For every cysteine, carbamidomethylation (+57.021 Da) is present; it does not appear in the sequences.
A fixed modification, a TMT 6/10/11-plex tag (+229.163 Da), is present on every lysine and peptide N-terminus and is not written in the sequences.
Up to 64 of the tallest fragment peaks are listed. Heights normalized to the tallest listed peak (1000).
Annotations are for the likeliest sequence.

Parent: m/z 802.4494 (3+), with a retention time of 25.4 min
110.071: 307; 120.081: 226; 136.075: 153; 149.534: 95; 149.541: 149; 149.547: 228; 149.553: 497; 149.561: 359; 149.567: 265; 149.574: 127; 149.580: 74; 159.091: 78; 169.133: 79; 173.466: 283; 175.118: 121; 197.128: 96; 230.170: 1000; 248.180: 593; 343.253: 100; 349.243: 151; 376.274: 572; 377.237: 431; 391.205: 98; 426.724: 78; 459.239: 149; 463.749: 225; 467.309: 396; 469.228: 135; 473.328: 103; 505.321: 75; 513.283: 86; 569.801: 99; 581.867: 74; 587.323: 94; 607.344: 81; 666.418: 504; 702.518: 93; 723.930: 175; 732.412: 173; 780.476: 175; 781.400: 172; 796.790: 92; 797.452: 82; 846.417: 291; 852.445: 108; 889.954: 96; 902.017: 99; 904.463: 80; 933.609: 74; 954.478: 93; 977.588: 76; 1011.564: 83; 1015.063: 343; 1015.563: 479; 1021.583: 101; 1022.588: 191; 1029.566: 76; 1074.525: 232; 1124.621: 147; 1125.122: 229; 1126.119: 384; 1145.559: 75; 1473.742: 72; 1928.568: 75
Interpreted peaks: 120.081 Imm-F, 230.170 whole tag, 349.243 a1, 376.274 y1, 377.237 b1, 467.309 y4^2, 505.321 y2, 666.418 y8^2, 723.930 y9^2, 780.476 y10^2, 846.417 b6, 902.017 y13^2, 933.609 y4, 1015.063 y15^2, 1015.563 y15^2 13C, 1074.525 b8, 1145.559 b9
Suggested sequence: FPEGADIN(deam)AVLDKAEK
Probability: 90%
Modifications: deamidation on N8
Formula: C100[13C]12H180N21[15N]3O33
Theoretical neutral mass: 2404.3458 Da
Precursor mass error: -8.1 ppm
Matched intensity: 42%
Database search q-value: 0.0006
Species: Chaetomium thermophilum
Observed mass: 2404.326 Da
Order not shown by the fragments: P2-E3, G4-D6, V10-D12, K13-A14

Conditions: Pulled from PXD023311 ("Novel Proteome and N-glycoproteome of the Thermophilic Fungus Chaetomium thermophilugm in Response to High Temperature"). The material is from Thermochaetoides thermophila. Conditions of this sample: strain: CGMCC 3.17990; material: mycelium; medium: CCM medium; time: 3 days growth; temperature: 30, 50 and 55 °C mixed in one TMT set; fraction: 12. The enzyme used for digestion was trypsin. The instrument was Q Exactive Plus, and the fragmentation method was HCD.